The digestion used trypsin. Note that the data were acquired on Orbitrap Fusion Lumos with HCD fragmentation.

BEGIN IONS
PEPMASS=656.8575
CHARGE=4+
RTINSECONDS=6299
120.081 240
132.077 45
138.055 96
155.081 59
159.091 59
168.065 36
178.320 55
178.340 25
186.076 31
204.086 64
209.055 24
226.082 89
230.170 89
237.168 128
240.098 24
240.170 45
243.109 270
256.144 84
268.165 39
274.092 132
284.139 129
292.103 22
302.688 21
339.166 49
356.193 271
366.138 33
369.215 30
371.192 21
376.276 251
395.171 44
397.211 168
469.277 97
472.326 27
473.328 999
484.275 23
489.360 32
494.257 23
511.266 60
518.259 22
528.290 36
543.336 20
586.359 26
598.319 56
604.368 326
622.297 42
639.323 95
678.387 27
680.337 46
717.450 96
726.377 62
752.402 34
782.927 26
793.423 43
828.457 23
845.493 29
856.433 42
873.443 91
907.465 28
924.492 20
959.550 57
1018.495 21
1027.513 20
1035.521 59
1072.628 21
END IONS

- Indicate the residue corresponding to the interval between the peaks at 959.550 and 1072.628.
  The match is leucine or isoleucine (L/I): gap 113.078, residue mass 113.084.

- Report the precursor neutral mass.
  With 1.00728 as the proton mass, (m/z − 1.00728) × 4 = 2623.401 Da.

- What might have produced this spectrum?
  1. NQLIEQFPGIEPWLNQIMPK(tmt) (prob. 0.99)

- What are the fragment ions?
  - 376.276: y1 +K(tmt)
- 473.328: y2 +P
- 237.168: y2++
- 604.368: y3 +M
- 302.688: y3++
- 717.450: y4 +I
- 959.550: y6 +NQ
- 1072.628: y7 +L
- 678.387: y9++ +PW
- 243.109: b2 +NQ
- 356.193: b3 +L
- 469.277: b4 +I
- 598.319: b5 +E
- 726.377: b6 +Q
- 873.443: b7 +F
- 1027.513: b9 +PG
- 586.359: y3-H2O
- 226.082: b2-NH3
- 339.166: b3-NH3
- 155.081: PG internal
- 256.144: PW-CO internal
- 268.165: PGI internal
- 284.139: PW internal
- 371.192: IEQ internal
- 484.275: QLIE internal
- 494.257: PGIEP internal
- 511.266: PWLN internal
- 518.259: IEQF internal
- 639.323: PWLNQ internal
- 680.337: PGIEPW internal
- 120.081: Imm-F
- 159.091: Imm-W
- 230.170: intact tag